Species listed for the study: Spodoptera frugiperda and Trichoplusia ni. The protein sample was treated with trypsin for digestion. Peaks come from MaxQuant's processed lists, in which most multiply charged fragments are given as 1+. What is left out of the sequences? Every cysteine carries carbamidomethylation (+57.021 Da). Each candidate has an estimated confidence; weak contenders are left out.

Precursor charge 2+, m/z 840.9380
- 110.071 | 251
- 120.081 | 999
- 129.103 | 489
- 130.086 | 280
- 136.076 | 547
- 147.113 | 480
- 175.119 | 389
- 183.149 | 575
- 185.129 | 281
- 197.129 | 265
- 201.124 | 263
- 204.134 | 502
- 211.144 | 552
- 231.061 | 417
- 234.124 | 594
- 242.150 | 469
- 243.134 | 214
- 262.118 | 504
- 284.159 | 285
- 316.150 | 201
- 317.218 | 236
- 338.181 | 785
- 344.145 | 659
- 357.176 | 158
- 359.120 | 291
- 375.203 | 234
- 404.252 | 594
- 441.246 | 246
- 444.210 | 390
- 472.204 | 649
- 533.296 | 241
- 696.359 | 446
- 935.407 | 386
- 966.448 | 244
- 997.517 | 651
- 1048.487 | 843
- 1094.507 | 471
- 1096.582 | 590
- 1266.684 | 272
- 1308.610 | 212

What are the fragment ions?
344.15 b3+, 997.52 y9+, 472.20 b5+, 404.25 y4+, 1096.58 y10+, 136.08 imm Y, 204.13 y2+, 129.10 y1-H2O+, 147.11 y1+, 242.15 internal IAG, 696.36 y6+, 231.06 b2+, 444.21 a5+, 130.09 y1-NH3+, 1266.68 y12+, 533.30 y5+, 317.22 y3+, 316.15 a3+, 357.18 internal DIAG

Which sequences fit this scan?
DDIAGIVSTIYESIGK
Confidence: high

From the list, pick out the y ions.
y1, y2, y3, y4, y5, y6, y9, y10 and y12.

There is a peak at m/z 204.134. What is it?
The ion observed at m/z 204.134 is y2+. It represents the last 2 residues (GK), charge 1+.

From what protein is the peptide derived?
Protein naked cuticle homolog (LOC118274522, A0A9R0DC87, Spodoptera frugiperda), residues 151 to 166; it is shared, with other genes numbering 2.